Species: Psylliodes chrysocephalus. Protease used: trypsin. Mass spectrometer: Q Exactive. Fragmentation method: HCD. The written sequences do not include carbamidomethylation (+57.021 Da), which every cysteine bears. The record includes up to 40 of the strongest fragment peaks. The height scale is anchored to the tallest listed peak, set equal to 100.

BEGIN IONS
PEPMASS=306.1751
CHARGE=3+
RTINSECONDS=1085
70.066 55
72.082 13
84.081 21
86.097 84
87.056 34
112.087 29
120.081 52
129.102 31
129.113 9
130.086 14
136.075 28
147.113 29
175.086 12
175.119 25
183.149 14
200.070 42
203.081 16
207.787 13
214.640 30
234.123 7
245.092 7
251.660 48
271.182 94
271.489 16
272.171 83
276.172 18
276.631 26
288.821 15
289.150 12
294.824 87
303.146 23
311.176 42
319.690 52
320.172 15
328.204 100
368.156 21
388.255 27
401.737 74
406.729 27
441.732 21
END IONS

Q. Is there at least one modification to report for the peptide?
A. None.

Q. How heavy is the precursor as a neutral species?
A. From (m/z − 1.00728) × 3 we get 915.503 Da.

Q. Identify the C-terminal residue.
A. Arginine (R)

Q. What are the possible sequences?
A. NFNIRPR (0.99)

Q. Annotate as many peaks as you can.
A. 328.204 y5(2+), 271.182 y4(2+), 86.097 Imm-L/I, 272.171 y2, 401.737 y6(2+), 70.066 Imm-P, 319.690 y5-17(2+), 120.081 Imm-F, 87.056 a1, 214.640 y3(2+), 112.087 Imm-R-17, 175.119 y1, 129.113 Imm-R, 245.092 b2-17, 234.123 a2